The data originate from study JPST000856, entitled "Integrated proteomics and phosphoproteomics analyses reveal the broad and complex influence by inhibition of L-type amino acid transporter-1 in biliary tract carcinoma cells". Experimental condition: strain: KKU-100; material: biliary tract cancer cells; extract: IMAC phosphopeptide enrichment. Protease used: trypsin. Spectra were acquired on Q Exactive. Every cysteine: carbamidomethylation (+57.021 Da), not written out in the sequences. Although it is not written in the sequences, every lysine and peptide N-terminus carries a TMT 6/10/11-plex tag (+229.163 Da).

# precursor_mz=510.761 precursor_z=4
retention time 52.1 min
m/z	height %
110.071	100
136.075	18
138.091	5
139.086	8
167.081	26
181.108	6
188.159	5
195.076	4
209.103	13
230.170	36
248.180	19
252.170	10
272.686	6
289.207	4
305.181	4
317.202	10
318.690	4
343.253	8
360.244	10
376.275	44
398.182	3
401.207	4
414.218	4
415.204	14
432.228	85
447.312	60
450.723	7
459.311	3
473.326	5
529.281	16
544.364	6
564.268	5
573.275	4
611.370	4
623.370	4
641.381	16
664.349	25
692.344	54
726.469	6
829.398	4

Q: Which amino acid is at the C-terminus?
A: Lysine, i.e. K.

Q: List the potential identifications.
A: SDPYHATSGALS[+79.9663]PAK
Assignment confidence: probable
Other contenders: SDPYHAT[+79.9663]SGALSPAK (unlikely); SDPYHATS[+79.9663]GALSPAK (unlikely)

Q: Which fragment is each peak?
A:
immonium H 110.071
immonium Y 136.075
int HA-CO 181.108
int HA 209.103
whole tag 230.170
y3++ 272.686
a1 289.207
b1 317.202
y1 376.275
int PYH 398.182
b2-H2O 414.218
b5++ 415.204
b2 432.228
y2 447.312
b6++ 450.723
b3 529.281
y3 544.364
b9-H2O++ 564.268
b9++ 573.275
a4 664.349
b4 692.344
y5-H3PO4 726.469
b5 829.398

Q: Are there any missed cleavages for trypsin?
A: No.

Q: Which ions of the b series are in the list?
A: b1, b2, b3, b4, b5, b6 and b9.